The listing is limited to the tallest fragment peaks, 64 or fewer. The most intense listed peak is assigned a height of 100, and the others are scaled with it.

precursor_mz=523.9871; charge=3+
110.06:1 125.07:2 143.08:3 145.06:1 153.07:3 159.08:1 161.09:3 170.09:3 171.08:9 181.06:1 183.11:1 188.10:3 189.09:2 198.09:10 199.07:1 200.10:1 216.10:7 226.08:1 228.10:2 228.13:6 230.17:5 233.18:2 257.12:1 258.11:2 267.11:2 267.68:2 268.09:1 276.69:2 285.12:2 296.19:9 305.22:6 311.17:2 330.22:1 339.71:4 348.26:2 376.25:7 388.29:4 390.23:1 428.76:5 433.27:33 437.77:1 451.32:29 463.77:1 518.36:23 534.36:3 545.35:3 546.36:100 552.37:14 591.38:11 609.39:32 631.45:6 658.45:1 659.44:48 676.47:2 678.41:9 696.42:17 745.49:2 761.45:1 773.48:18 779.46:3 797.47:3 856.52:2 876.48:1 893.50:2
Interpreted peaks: 451.32 is y1 +K[+304.2071], 552.37 is y2 +T, 276.69 is y2++, 609.39 is y3 +G, 696.42 is y4 +S, 797.47 is y5 +T, 376.25 is b1 +[+304.2071]-A, 433.27 is b2 +G, 546.36 is b3 +L, 659.44 is b4 +L, 773.48 is b5 +N, 534.36 is y2-H2O, 267.68 is y2-H2O++, 591.38 is y3-H2O, 296.19 is y3-H2O++, 678.41 is y4-H2O, 339.71 is y4-H2O++, 779.46 is y5-H2O, 390.23 is y5-H2O++, 893.50 is y6-H2O, 856.52 is b6-H2O, 348.26 is a1, 518.36 is a3, 631.45 is a4, 745.49 is a5, 145.06 is SG internal, 159.08 is GT internal, 161.09 is TS-CO internal, 171.08 is TS-H2O internal, 188.10 is NT-CO internal, 189.09 is TS internal, 198.09 is NT-H2O internal, 216.10 is NT internal, 228.13 is LN internal, 305.22 is tag ion
ID: [+304.2071]-AGLLNTSGTK[+304.2071]
How sure: firm
Monoisotopic mass: 1568.9383 Da
Mass error: +0.7 ppm
Backbone bonds with an ion: 9 of 9
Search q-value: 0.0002
Organism: Homo sapiens
Neutral mass: 1568.939 Da

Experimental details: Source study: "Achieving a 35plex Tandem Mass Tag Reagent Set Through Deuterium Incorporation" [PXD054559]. The sample was obtained from Homo sapiens. The sample: material: cells. Digestion was done with trypsin. Fragmentation mode: HCD.